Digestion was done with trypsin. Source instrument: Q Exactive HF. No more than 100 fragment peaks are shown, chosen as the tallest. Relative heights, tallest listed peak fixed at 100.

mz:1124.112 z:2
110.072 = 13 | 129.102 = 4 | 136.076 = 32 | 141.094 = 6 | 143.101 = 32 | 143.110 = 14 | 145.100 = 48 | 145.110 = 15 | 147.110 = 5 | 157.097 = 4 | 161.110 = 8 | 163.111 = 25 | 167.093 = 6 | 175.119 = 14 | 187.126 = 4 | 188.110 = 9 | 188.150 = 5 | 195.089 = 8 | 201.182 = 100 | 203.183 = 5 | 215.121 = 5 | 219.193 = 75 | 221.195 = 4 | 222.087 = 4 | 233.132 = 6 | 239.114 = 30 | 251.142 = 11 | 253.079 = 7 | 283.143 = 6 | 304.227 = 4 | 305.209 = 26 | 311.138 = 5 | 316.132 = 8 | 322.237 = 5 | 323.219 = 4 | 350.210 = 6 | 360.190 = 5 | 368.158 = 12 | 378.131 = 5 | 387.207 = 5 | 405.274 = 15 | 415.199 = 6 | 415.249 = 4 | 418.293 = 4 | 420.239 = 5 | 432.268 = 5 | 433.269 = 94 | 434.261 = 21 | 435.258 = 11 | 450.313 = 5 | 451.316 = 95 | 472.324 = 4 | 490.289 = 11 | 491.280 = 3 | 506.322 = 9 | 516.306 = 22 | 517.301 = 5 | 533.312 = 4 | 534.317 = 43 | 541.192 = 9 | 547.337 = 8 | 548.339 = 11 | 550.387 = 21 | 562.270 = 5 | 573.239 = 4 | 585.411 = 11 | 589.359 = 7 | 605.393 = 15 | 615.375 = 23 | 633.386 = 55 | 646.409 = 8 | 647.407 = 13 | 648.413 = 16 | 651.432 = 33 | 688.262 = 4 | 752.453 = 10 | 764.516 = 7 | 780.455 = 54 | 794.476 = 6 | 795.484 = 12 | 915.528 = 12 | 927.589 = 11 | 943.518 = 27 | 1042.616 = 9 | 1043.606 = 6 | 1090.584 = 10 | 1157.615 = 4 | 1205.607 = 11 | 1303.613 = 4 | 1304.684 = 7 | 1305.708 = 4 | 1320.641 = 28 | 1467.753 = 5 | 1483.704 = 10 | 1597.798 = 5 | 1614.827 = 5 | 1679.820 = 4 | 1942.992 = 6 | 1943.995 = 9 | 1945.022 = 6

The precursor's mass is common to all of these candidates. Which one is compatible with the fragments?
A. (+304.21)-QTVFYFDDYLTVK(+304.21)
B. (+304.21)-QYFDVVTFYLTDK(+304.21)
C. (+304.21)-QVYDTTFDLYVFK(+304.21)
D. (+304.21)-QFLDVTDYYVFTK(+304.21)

A, sequence (+304.21)-QTVFYFDDYLTVK(+304.21). Matched b and y ions per candidate: 19 for A, 5 for B, 2 for C and 2 for D.

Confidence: 99%
Peak identities:
mz,ion
451.32,y(1)
550.39,y(2)
651.43,y(3)
764.52,y(4)
927.59,y(5)
1042.62,y(6)
1157.62,y(7)
1304.68,y(8)
1467.75,y(9)
1614.83,y(10)
433.27,b(1)
534.32,b(2)
633.39,b(3)
780.46,b(4)
943.52,b(5)
1090.58,b(6)
1205.61,b(7)
1320.64,b(8)
1483.70,b(9)
1597.80,y(10)-NH3
516.31,b(2)-H2O
615.38,b(3)-H2O
1303.61,b(8)-NH3
1679.82,b(11)-H2O
405.27,a(1)
506.32,a(2)
605.39,a(3)
283.14,int. FY-CO
311.14,int. FY
378.13,int. FDD
541.19,int. YFDD
136.08,immonium Y
305.21,intact tag